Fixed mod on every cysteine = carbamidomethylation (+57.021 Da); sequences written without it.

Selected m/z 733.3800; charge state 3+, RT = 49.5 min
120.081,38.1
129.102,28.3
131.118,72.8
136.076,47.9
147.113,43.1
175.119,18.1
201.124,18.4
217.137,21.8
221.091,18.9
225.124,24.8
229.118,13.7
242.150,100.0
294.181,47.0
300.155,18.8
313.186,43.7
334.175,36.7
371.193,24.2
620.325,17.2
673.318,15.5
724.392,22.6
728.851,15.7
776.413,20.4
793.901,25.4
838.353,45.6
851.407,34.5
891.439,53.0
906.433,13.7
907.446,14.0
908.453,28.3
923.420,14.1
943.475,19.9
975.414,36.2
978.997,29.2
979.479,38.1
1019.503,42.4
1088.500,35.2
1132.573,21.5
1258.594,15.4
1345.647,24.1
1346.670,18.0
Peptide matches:
1. LQAALDLQSGILHADENDFK, probability 99%
Molecular formula: C96H152N26O33
Error: +7.6 ppm
Intensity explained: 57%
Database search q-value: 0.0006
Peak assignments: y1 +K = 147.113; y2 +F = 294.181; y7 = 838.353; y8 +H = 975.414; y9 +L = 1088.500; y11 +GI = 1258.594; y12 +S = 1345.647; y12^2 = 673.318; y14^2 +LQ = 793.901; y15^2 +D = 851.407; y17^2 +AL = 943.475; y18^2 +A = 978.997; b2 +LQ = 242.150; b3 +A = 313.186; y1-H2O = 129.102; y13-NH3^2 = 728.851; b2-NH3 = 225.124; int. LD-CO = 201.124; int. LD = 229.118; int. ALD = 300.155; int. AALD = 371.193; immonium F = 120.081

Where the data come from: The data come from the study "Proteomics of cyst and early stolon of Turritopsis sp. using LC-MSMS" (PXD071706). Recorded for this sample: organism: Turritopsis sp; material: early stolon; treatment: mechanical injury. The peptides result from digestion with trypsin. Data were collected with HCD fragmentation on LTQ Orbitrap.